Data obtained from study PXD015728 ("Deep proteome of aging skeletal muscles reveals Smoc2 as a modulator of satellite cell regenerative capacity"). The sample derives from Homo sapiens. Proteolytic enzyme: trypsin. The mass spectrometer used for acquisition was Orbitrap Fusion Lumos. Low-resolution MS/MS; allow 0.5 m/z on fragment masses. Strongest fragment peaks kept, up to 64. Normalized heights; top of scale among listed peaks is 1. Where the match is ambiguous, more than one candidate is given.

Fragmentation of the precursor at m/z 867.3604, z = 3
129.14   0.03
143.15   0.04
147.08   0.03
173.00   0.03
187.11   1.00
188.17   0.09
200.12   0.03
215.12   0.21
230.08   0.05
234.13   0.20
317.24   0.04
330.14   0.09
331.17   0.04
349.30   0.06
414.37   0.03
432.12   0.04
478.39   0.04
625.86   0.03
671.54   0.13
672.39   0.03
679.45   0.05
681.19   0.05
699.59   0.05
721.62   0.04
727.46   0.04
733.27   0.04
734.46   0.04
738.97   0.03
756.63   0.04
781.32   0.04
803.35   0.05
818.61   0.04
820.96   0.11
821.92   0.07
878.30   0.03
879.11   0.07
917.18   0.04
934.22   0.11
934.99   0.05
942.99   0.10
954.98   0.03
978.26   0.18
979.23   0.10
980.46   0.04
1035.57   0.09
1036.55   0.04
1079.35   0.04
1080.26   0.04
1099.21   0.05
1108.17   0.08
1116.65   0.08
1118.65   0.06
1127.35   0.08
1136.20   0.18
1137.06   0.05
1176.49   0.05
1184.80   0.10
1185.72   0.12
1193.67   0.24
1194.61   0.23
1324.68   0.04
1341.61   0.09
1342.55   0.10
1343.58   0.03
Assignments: 129.14 y1-H2O, 147.08 y1, 187.11 a2, 215.12 b2, 234.13 y2, 330.14 b3, 349.30 y3, 671.54 y12++, 820.96 y15++, 878.30 y16++, 978.26 y18++, 1035.57 y19++, 1136.20 y22++, 1184.80 y23-H2O++ or y23-NH3++, 1193.67 y23++, 1341.61 y12
Sequence: TLN[Deamidated]GGSDAQDGNQPQHNGESNEDSK, 75%; else TLNGGSDAQ[Deamidated]DGNQPQHNGESNEDSK, 10%; else something else, 15%
Protein's organism: Homo sapiens; Measured neutral mass: 2599.059 Da